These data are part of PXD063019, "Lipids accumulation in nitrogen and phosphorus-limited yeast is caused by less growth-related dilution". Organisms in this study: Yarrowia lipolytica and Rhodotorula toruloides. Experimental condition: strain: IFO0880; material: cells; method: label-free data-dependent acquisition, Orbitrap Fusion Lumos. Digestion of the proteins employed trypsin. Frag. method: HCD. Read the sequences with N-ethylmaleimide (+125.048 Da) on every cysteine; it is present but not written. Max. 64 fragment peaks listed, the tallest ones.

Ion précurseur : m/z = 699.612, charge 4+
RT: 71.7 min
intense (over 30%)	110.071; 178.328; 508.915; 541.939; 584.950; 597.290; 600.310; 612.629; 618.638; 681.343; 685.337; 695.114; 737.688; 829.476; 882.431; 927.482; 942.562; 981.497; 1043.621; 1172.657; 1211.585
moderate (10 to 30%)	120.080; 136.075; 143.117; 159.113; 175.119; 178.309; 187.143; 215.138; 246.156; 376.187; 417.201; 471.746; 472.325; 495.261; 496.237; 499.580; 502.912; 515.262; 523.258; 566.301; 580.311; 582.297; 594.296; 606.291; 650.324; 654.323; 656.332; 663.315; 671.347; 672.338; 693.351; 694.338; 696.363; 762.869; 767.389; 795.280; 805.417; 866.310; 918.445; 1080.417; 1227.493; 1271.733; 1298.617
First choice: RDLYVASHSSSPSHVETLEDLLLAR (near certain)
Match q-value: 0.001; Precursor neutral mass: 2794.419 Da
Assignments:
175.119  y1
246.156  y2
472.325  y4
829.476  y7
942.562  y8
1043.621  y9
1172.657  y10
1271.733  y11
927.482  y17++
693.351  y19+++
805.417  b7
471.746  b8++
515.262  b9++
694.338  b13++
762.869  b14++
508.915  b14+++
541.939  b15+++
584.950  b16+++
618.638  b17+++
656.332  b18+++
737.688  b20+++
685.337  b13-H2O++
918.445  b17-H2O++
695.114  p-H2O++++
187.143  int. TL-CO
215.138  int. TL
110.071  imm(H)
136.075  imm(Y)